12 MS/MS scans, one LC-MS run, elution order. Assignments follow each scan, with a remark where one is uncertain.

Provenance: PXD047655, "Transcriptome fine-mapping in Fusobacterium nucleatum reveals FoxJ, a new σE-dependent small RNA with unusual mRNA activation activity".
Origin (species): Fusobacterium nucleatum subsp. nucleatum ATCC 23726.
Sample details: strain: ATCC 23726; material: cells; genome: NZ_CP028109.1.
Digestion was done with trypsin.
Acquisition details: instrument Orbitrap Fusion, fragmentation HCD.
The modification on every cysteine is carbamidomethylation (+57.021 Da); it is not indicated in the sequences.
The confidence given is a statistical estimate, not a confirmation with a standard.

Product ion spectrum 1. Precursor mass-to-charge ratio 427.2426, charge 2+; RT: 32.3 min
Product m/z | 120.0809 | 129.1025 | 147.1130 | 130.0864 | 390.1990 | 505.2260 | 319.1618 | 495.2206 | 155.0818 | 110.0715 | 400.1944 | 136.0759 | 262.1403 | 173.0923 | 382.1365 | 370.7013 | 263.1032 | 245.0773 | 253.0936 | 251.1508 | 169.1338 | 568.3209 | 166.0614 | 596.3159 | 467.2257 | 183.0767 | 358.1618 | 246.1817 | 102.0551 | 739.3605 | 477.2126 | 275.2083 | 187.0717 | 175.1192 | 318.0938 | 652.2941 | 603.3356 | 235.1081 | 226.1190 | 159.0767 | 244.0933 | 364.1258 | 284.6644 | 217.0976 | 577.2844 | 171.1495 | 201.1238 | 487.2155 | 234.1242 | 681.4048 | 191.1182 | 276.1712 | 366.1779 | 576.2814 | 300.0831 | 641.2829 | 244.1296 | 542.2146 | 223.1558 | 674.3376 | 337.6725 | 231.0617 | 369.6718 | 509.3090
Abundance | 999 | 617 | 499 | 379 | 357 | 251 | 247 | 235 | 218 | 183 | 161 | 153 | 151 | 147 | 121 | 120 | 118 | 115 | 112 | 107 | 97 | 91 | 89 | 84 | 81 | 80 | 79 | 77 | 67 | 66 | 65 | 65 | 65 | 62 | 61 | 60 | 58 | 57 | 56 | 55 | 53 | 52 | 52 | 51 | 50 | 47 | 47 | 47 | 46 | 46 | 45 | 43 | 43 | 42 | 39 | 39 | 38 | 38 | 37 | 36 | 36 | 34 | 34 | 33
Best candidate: IHDEIVK (very strong)
Modifications: none
Elemental formula: C38H64N10O12
Marked peaks: y1-H2O = 129.1025, y1 = 147.1130, y1-NH3 = 130.0864, b4 = 495.2206, immonium H = 110.0715, int. HDE = 382.1365, y6 2+ = 370.7013, b2 = 251.1508, a4 = 467.2257, int. DEI = 358.1618, y2 = 246.1817, immonium E = 102.0551, b4-H2O = 477.2126, y5 = 603.3356, int. HDE-H2O = 364.1258, b3 = 366.1779, a2 = 223.1558
Another precursor seems to contribute: EAFDAGDK, 2+, precursor 426.69. Ions: y2 = 262.1403, y3 = 319.1618, y4 = 390.1990, y5 = 505.2260, y6 = 652.2941

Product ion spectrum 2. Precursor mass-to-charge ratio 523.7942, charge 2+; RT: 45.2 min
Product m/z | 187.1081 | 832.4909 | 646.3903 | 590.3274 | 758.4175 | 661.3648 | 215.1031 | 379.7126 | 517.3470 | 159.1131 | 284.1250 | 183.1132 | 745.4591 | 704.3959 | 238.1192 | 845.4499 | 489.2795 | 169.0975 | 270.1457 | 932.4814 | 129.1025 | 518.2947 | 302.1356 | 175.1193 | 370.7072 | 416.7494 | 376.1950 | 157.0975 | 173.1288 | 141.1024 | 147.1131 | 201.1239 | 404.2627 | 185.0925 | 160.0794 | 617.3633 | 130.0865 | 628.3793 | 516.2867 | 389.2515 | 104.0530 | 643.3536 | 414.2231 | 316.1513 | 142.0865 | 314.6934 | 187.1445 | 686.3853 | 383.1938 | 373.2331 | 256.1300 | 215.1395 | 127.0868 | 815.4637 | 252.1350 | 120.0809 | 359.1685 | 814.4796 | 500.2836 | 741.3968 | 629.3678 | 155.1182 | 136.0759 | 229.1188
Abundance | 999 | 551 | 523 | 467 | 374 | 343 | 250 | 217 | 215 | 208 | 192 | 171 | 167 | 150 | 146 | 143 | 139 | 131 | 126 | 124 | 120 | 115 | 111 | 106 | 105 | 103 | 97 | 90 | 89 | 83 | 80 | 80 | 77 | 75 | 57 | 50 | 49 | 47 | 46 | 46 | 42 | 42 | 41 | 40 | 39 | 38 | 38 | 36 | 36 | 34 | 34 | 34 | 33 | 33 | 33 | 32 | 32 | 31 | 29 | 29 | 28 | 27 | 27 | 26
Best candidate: DVSVEITRK (very strong)
Modifications: none
Elemental formula: C44H79N13O16
Marked peaks: a2 = 187.1081, y7 = 832.4909, y5 = 646.3903, b2 = 215.1031, y4 = 517.3470, b3-H2O = 284.1250, y6 = 745.4591, y1-H2O = 129.1025, b3 = 302.1356, y7 2+ = 416.7494, y1 = 147.1131, int. VE-CO = 201.1239, y3 = 404.2627, y1-NH3 = 130.0865, y5-H2O = 628.3793, int. SVE = 316.1513, y5-H2O 2+ = 314.6934, int. IT-CO = 187.1445, b4-H2O = 383.1938, y6 2+ = 373.2331, int. IT = 215.1395, y7-NH3 = 815.4637, y7-H2O = 814.4796, int. EITR = 500.2836, y5-NH3 = 629.3678, int. VE = 229.1188

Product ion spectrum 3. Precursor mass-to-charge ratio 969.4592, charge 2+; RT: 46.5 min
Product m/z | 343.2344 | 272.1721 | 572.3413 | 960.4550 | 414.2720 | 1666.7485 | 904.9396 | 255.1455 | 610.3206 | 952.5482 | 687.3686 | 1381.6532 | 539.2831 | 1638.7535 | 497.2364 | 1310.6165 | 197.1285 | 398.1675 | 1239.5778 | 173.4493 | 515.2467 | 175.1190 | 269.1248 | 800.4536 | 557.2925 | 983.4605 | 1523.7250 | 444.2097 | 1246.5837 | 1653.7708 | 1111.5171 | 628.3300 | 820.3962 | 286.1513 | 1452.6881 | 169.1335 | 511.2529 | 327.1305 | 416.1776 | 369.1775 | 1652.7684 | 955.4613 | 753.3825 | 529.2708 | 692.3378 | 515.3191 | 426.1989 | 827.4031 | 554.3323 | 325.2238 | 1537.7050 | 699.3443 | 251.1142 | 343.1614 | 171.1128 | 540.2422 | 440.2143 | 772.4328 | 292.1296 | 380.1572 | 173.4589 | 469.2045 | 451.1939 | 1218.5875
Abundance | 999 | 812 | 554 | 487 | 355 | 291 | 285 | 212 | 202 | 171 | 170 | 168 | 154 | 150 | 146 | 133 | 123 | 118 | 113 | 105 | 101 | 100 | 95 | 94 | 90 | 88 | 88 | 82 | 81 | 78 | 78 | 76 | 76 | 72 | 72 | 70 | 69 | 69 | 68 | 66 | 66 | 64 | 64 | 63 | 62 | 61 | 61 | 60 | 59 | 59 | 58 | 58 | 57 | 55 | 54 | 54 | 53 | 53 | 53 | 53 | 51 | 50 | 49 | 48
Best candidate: EREAAAAQQYQYQEPR (very strong)
Modifications: none
Elemental formula: C82H124N26O29
Marked peaks: y2 = 272.1721, parent-H2O 2+ = 960.4550, b14 = 1666.7485, y15 2+ = 904.9396, y2-NH3 = 255.1455, y11 = 1381.6532, a14 = 1638.7535, y10 = 1310.6165, b3-NH3 = 398.1675, y9 = 1239.5778, y1 = 175.1190, b2-NH3 = 269.1248, y7 = 983.4605, y13 = 1523.7250, b11 = 1246.5837, y14 iso1 = 1653.7708, y8 = 1111.5171, y6 = 820.3962, b2 = 286.1513, y12 = 1452.6881, y14 = 1652.7684, b9 = 955.4613, y4 = 529.2708, y5 = 692.3378, b8 = 827.4031, b13 = 1537.7050, b7 = 699.3443, int. EAAA = 343.1614, b5-NH3 = 540.2422, int. QY = 292.1296, b4-NH3 = 469.2045, a11 = 1218.5875

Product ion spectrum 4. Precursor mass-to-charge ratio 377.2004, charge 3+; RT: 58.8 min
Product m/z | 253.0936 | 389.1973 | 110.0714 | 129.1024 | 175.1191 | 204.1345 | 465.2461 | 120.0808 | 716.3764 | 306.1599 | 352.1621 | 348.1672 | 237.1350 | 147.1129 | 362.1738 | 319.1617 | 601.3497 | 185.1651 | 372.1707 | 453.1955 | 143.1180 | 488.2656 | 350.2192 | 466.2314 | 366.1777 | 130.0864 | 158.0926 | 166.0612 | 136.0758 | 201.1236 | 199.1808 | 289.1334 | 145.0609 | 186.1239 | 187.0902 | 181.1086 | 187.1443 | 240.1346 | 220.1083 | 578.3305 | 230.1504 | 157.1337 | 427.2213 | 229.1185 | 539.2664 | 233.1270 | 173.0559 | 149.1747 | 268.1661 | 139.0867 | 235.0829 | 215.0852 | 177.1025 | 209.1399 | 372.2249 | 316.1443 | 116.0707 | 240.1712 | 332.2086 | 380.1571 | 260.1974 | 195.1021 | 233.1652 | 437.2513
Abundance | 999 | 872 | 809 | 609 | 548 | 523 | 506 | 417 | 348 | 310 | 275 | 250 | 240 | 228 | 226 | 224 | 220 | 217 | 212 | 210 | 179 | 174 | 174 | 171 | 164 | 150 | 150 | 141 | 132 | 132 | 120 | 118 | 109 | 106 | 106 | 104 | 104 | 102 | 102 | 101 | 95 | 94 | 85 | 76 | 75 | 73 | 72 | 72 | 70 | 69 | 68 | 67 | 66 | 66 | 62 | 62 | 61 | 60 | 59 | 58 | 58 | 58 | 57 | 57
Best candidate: LVHDLVM(+15.99)MR (very strong)
Modifications: oxidation on M7
Elemental formula: C48H84N14O13S2
Marked peaks: y3-CH4SO = 389.1973, immonium H = 110.0714, y1 = 175.1191, b4 = 465.2461, y6-CH4SO = 716.3764, y2 = 306.1599, int. VHD = 352.1621, y5-CH4SO = 601.3497, a2 = 185.1651, y3 = 453.1955, y4-CH4SO = 488.2656, b3 = 350.2192, int. HDL = 366.1777, y1-NH3 = 158.0926, y2-NH3 = 289.1334, b5 = 578.3305, b4 2+ = 233.1270, b3-H2O = 332.2086, a4 = 437.2513

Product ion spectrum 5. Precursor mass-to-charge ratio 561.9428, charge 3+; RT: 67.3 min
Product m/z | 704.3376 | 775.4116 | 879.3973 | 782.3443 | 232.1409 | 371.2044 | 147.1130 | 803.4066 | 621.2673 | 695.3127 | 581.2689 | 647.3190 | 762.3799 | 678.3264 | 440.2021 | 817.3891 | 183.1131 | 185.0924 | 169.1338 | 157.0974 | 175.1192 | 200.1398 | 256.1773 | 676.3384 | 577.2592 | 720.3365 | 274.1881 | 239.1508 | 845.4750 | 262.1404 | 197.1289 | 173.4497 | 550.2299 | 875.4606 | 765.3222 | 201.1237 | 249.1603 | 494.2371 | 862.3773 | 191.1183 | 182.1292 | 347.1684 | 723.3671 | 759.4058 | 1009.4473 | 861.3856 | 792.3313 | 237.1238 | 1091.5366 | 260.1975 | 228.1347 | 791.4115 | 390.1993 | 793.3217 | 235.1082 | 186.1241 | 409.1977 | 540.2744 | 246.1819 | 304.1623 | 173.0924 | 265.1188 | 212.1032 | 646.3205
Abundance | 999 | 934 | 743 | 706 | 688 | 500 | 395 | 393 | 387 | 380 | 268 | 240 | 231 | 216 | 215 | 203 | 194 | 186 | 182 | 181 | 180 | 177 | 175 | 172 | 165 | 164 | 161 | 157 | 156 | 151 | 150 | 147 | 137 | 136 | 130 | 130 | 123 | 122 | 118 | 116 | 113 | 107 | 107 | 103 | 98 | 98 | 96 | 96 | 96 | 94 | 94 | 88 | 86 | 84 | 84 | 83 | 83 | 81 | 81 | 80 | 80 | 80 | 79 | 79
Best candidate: QVYTTSEIGKWEDK (strong)
Modifications: none
Elemental formula: C75H114N18O26
Marked peaks: y1 = 147.1130, y6 = 762.3799, a2 = 200.1398, y4 = 577.2592, y12-NH3 2+ = 720.3365, y2 = 262.1404, y7 = 875.4606, y8-NH3 2+ = 494.2371, y9 = 1091.5366, b2 = 228.1347

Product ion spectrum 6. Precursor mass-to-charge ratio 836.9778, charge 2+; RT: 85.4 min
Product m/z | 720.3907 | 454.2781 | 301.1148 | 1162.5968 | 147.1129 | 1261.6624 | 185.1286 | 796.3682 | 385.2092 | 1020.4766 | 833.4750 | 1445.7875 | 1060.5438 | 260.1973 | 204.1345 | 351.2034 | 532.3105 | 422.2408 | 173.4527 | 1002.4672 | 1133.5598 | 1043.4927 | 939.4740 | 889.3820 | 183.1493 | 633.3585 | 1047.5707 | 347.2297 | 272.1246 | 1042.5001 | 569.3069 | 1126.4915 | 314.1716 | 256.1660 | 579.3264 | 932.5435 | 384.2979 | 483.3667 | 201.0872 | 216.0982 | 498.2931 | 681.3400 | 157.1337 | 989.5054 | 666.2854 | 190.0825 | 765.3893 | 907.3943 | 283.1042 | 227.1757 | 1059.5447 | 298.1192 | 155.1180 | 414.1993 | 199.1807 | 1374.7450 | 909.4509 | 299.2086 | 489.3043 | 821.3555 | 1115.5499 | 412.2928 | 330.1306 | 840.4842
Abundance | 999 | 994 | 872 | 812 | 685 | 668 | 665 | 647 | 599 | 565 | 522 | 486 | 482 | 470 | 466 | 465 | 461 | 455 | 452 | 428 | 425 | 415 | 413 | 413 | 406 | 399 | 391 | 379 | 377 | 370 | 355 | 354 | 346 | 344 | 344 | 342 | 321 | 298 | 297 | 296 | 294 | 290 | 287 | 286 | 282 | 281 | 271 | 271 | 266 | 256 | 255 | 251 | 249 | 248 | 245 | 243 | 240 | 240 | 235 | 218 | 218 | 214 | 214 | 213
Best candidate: KVALVDDVISTGQSLK (very strong)
Modifications: none
Elemental formula: C73H129N19O25
Marked peaks: y7 = 720.3907, y11 = 1162.5968, y1 = 147.1129, y12 = 1261.6624, y8 = 833.4750, y14 = 1445.7875, y2 = 260.1973, y5 = 532.3105, y6 = 633.3585, y10 = 1047.5707, y3 = 347.2297, y9 = 932.5435, a4 = 384.2979, y13 = 1374.7450, b3 = 299.2086, b4 = 412.2928, int. VDD = 330.1306, b8 = 840.4842

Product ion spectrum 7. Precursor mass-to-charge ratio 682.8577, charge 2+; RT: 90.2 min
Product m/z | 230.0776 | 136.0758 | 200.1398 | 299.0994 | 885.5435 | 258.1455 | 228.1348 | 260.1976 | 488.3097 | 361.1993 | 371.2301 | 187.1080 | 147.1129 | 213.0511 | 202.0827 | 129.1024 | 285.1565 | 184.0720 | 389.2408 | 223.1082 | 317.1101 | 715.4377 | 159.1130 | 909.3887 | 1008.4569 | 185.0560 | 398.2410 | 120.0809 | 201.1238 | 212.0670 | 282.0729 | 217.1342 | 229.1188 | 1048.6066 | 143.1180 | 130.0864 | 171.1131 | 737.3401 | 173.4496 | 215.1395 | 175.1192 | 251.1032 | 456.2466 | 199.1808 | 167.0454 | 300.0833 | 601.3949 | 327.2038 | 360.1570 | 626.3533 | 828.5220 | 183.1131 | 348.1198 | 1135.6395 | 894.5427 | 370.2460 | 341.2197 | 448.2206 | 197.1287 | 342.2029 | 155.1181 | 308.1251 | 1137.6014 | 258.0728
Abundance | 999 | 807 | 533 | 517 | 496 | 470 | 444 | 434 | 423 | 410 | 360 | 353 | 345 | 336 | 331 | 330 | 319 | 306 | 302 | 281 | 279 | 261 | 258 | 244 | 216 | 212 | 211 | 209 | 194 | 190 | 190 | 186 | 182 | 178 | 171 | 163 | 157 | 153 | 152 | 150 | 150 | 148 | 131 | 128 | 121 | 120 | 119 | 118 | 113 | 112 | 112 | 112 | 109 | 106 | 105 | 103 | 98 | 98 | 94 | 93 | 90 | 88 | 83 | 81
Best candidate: NDSYGLNIVELK (very strong)
Modifications: none
Elemental formula: C60H97N15O21
Marked peaks: b2 = 230.0776, immonium Y = 136.0758, int. LN-CO = 200.1398, b3-H2O = 299.0994, y8 = 885.5435, int. LN = 228.1348, y2 = 260.1976, y4 = 488.3097, y3-H2O = 371.2301, y1 = 147.1129, b2-NH3 = 213.0511, a2 = 202.0827, y1-H2O = 129.1024, int. GLN = 285.1565, y3 = 389.2408, int. SY-CO = 223.1082, b3 = 317.1101, y6 = 715.4377, int. GLNI = 398.2410, int. VE-CO = 201.1238, b2-H2O = 212.0670, int. VE = 229.1188, y9 = 1048.6066, int. GL-CO = 143.1180, y1-NH3 = 130.0864, int. GL = 171.1131, int. SY = 251.1032, int. NIVE = 456.2466, b3-NH3 = 300.0833, y5 = 601.3949, int. NIV = 327.2038, y7 = 828.5220, y10 = 1135.6395, int. LNI = 341.2197, int. YGLN = 448.2206, int. IVE = 342.2029, int. SYG = 308.1251
Another precursor seems to contribute: SVAVVGDFNDWR, 2+, precursor 682.84. Ions: y1 = 175.1192, b2 = 187.1080, b3 = 258.1455, y2 = 361.1993, y5 = 737.3401, y7 = 909.3887, y8 = 1008.4569

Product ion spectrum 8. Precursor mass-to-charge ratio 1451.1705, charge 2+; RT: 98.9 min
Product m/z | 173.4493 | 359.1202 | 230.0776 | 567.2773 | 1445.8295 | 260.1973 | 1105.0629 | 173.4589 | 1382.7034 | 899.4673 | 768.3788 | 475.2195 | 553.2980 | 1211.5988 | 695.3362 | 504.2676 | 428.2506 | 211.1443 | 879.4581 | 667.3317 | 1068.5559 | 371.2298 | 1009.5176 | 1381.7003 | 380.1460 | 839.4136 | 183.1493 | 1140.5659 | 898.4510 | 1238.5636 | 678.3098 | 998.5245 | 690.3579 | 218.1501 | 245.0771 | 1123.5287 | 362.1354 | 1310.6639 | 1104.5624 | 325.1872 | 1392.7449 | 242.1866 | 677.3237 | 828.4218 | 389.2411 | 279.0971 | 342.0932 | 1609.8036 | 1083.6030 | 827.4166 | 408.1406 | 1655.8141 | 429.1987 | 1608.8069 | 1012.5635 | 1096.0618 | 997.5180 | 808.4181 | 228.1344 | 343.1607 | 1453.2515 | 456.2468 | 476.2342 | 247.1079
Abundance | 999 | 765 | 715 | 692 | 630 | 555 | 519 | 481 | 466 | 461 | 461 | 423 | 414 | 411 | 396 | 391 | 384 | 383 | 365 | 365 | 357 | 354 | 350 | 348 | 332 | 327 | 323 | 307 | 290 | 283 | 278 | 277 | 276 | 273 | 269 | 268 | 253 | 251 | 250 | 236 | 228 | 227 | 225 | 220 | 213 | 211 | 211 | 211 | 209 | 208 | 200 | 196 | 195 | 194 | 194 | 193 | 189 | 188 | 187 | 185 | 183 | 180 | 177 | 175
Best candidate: NDEYGDPLINDHHAVAMGLATYDELK (very strong)
Modifications: none
Elemental formula: C126H189N33O44S
Marked peaks: b3 = 359.1202, b2 = 230.0776, y2 = 260.1973, y20 2+ iso1 = 1105.0629, y13 iso1 = 1382.7034, y6 = 768.3788, int. PLIND = 553.2980, y11 = 1211.5988, y4 = 504.2676, y5 = 667.3317, y3-H2O = 371.2298, y9 = 1009.5176, y13 = 1381.7003, int. TYD = 380.1460, y7 = 839.4136, y10 = 1140.5659, int. PLINDH = 690.3579, y10-NH3 = 1123.5287, int. TYD-H2O = 362.1354, y12 = 1310.6639, y20 2+ = 1104.5624, y2-H2O = 242.1866, y15 2+ = 828.4218, y3 = 389.2411, b3-NH3 = 342.0932, int. DEY = 408.1406, y15 = 1655.8141, int. IND = 343.1607, int. LIND = 456.2468

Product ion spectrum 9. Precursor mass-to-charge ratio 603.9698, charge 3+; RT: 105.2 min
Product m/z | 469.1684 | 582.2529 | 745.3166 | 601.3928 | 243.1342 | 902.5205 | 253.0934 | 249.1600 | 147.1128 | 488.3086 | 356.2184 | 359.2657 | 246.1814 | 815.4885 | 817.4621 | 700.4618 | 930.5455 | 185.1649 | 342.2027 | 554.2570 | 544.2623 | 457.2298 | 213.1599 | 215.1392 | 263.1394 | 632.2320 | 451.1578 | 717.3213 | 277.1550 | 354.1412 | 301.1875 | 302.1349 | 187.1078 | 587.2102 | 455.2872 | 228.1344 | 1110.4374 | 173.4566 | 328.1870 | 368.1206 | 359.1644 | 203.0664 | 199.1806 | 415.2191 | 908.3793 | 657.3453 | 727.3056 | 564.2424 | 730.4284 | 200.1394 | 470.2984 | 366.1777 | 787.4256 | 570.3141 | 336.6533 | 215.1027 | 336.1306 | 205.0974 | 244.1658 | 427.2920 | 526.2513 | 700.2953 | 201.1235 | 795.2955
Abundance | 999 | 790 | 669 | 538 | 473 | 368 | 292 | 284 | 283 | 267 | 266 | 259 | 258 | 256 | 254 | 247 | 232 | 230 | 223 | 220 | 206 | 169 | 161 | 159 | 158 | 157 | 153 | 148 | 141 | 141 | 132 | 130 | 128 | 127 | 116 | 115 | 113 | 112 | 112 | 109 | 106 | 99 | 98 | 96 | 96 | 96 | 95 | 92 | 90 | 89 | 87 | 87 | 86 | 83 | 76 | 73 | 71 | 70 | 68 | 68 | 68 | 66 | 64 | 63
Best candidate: TDHDIYYSDVLELVK (very strong)
Modifications: none
Elemental formula: C82H124N18O28
Marked peaks: b4 = 469.1684, b5 = 582.2529, b6 = 745.3166, y5 = 601.3928, int. LE = 243.1342, y8 = 902.5205, int. DH = 253.0934, int. IY-CO = 249.1600, y1 = 147.1128, y4 = 488.3086, int. LEL = 356.2184, y3 = 359.2657, y2 = 246.1814, y7 = 815.4885, y6 = 700.4618, int. VL-CO = 185.1649, int. VLE = 342.2027, a5 = 554.2570, int. DVLE = 457.2298, int. VL = 213.1599, int. LE-CO = 215.1392, b4-H2O = 451.1578, b12-H2O 2+ = 717.3213, int. IY = 277.1550, b3 = 354.1412, int. SDV = 302.1349, int. DV-CO = 187.1078, int. VLEL = 455.2872, b9 = 1110.4374, int. DVL = 328.1870, int. DHD = 368.1206, int. SD = 203.0664, int. SDVL = 415.2191, b7 = 908.3793, b6-H2O = 727.3056, b5-H2O = 564.2424, y4-H2O = 470.2984, int. HDI = 366.1777, int. DV = 215.1027, b3-H2O = 336.1306

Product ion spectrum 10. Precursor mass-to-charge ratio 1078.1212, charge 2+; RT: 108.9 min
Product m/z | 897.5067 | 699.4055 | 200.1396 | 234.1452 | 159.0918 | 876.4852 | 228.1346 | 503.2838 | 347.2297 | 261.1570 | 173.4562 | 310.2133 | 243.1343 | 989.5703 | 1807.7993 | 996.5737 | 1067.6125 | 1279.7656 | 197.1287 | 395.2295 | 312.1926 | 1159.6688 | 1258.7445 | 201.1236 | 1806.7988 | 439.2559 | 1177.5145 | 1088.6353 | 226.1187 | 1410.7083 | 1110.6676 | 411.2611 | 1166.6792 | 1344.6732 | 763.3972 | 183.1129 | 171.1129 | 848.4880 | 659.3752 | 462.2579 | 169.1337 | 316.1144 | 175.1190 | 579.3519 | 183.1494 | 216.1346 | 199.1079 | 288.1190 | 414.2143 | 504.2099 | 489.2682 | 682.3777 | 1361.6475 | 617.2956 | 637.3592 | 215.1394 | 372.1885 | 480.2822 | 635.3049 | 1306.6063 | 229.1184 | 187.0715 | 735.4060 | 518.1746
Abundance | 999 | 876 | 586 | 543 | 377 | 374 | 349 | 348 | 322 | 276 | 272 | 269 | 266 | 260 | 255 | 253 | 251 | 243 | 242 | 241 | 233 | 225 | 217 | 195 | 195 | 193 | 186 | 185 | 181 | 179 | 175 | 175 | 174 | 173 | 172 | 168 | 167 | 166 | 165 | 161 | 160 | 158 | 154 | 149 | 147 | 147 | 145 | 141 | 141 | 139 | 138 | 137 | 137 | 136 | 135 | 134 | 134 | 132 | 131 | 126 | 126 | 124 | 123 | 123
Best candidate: KISEASFIIVAVPTPVLENK (strong)
Modifications: none
Elemental formula: C100H167N23O29
Marked peaks: y8 = 897.5067, y6 = 699.4055, b8 = 876.4852, y4 = 503.2838, y2 = 261.1570, int. PVL = 310.2133, b9 = 989.5703, y9 = 996.5737, y10 = 1067.6125, y12 = 1279.7656, int. VPTP = 395.2295, b3-NH3 = 312.1926, b11 = 1159.6688, b12 = 1258.7445, int. PVLE = 439.2559, b10 = 1088.6353, int. TPVL = 411.2611, y11 = 1166.6792, b7 = 763.3972, a8 = 848.4880, int. SEA = 288.1190, y6-NH3 = 682.3777, int. PTPVLE = 637.3592, y3-H2O = 372.1885, a7 = 735.4060
Another precursor seems to contribute: NLWTDIRDEAFSNEDLSK, 2+, precursor 1077.01. Ions: b2 = 228.1346, y2 = 234.1452, y3 = 347.2297, b3 = 414.2143, y4 = 462.2579, b11 = 1361.6475, b15 = 1806.7988

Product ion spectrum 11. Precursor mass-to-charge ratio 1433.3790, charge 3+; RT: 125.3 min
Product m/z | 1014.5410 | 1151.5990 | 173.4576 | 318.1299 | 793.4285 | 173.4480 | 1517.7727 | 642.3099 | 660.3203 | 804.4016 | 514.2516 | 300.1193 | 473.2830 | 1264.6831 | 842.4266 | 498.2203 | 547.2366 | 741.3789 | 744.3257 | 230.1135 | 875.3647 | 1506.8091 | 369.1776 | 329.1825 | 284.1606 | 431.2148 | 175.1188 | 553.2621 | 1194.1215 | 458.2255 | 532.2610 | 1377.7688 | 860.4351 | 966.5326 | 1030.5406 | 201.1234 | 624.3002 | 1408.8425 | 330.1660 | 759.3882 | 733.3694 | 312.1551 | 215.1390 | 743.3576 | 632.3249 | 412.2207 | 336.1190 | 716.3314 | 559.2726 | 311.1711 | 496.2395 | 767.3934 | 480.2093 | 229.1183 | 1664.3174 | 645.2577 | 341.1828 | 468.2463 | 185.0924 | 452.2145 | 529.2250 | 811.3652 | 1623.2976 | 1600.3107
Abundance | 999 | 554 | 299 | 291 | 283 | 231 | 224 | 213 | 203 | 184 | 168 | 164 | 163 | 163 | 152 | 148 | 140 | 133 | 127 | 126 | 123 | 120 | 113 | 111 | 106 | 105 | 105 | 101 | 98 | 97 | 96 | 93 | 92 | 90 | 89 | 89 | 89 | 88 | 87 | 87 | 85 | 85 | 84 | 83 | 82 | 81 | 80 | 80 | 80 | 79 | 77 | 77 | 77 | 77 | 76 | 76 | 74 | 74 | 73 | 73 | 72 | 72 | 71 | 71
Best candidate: TTDITGAVTLPDGVEMVM(+15.99)PGDNITM(+15.99)TVELIHPIAMEQGLR (very weak) / TTDITGAVTLPDGVEM(+15.99)VM(+15.99)PGDNITMTVELIHPIAMEQGLR (very weak) / TTDITGAVTLPDGVEM(+15.99)VMPGDNITM(+15.99)TVELIHPIAMEQGLR (very weak)
The peaks do not settle the modification site.
Marked peaks for the leading candidate: y9 = 1014.5410, y10 = 1151.5990, b3 = 318.1299, b7-H2O = 642.3099, b7 = 660.3203, y7 = 804.4016, b5-H2O = 514.2516, b3-H2O = 300.1193, y4 = 473.2830, y11 = 1264.6831, b9-H2O = 842.4266, int. PDGVE = 498.2203, b8-H2O = 741.3789, int. TGA = 230.1135, y13 = 1506.8091, int. PDGV = 369.1776, int. NIT = 329.1825, b4 = 431.2148, y1 = 175.1188, b5 = 532.2610, y12 = 1377.7688, b9 = 860.4351, int. VT = 201.1234, int. TDI = 330.1660, b8 = 759.3882, y6 = 733.3694, int. TDI-H2O = 312.1551, int. IT = 215.1390, a7 = 632.3249, int. NIT-H2O = 311.1711, int. DI = 229.1183, b2-H2O = 185.0924

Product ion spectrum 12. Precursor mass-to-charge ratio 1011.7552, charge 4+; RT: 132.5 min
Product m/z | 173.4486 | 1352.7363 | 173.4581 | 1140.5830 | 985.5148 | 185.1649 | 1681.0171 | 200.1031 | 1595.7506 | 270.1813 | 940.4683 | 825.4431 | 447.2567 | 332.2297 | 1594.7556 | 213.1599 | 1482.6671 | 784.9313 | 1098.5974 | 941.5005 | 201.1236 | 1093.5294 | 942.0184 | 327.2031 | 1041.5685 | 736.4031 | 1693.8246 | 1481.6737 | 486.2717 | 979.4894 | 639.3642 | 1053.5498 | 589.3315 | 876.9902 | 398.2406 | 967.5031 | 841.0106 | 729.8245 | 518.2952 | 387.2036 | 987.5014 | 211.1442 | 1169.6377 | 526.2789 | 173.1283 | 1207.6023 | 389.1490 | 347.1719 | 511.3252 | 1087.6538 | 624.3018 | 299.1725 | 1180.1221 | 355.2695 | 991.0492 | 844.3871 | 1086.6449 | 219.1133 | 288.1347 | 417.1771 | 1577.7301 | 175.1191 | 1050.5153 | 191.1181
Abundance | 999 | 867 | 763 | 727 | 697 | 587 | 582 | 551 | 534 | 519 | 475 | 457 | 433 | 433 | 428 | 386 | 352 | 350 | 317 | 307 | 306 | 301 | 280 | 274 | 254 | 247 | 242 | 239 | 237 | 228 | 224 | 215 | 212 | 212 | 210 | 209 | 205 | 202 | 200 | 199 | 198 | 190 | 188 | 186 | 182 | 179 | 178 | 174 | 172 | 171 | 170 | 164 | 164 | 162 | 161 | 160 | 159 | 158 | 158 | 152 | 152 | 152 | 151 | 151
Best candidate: (-17.03)-QDVINAVM(+15.99)AHHNEVEFETVEAILVQAADAVSASRPGAR (weak)
Marked peaks: y12-NH3 = 1140.5830, y16 2+ = 784.9313, y19 2+ = 941.5005, y21 2+ = 1041.5685, y10 2+ = 486.2717, y18 2+ = 876.9902, b13 2+ = 729.8245, b6 = 624.3018, y20 2+ = 991.0492, y1 = 175.1191